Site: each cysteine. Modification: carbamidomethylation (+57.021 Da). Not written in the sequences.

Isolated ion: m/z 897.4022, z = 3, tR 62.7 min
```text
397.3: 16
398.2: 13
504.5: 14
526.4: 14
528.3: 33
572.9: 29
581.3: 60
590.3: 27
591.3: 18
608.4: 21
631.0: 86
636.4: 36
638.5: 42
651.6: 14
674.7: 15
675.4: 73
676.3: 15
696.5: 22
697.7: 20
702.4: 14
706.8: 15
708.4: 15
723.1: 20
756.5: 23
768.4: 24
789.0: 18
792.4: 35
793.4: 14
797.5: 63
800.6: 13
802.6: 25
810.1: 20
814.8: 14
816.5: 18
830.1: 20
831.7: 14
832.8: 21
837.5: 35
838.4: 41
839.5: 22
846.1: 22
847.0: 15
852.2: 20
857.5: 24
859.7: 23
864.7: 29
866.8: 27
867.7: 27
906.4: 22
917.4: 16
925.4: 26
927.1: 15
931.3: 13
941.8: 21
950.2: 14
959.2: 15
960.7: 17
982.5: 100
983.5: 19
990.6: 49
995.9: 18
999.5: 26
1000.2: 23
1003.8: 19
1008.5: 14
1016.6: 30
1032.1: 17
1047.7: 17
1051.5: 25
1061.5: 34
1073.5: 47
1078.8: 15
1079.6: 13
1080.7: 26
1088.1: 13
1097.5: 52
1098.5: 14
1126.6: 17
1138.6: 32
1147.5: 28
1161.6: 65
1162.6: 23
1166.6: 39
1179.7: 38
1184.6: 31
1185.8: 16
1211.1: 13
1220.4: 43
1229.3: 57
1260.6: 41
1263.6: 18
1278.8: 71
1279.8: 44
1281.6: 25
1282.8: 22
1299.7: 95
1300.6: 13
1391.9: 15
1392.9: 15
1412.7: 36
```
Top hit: TEQNYK(fo)NTATVLDSDGSYFMYSK
Reliability: fairly high
Modified residues: formylation on K6 | Monoisotopic mass: 2689.1854 Da | Mass error: -0.2 ppm | Bond coverage: 17 of 22 | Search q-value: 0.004 | Observed mass: 2689.185 Da
Marked peaks: y3+ 397.3, b8++ 504.5, y4+ 528.3, b10++ 590.3, b11-H2O++ 631.0, b5+ 636.4, y5+ 675.4, y5+ M+1 676.3, b12++ 696.5, y12++ 706.8, y13++ 756.5, b6+ 792.4, b6+ M+1 793.4, b14++ 797.5, y6+ 838.4, y6+ M+1 839.5, b15-H2O++ 846.1, b7+ 906.4, y7+ 925.4, b17++ 927.1, y17++ 950.2, y8+ 982.5, y8+ M+1 983.5, b18++ 1008.5, b9-NH3+ 1061.5, y9+ 1097.5, y9+ M+1 1098.5, b20++ 1147.5, y20++ 1166.6, b10+ 1179.7, y10+ 1184.6, y10+ M+1 1185.8, b21++ 1229.3, b11+ 1278.8, b11+ M+1 1279.8, y11+ 1299.7, y11+ M+1 1300.6, y12+ 1412.7

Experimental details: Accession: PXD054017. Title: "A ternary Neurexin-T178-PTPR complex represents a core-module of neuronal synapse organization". Organisms in this study: Mus musculus and Rattus norvegicus. Experimental condition: material: brain membrane fraction; genotype: HA-CBLN1 knock-in; treatment: affinity purification with anti-HA-CBLN1; method: Orbitrap Elite, CID top10. Cleaved with trypsin. MS2 resolution: low (0.5 m/z tolerance).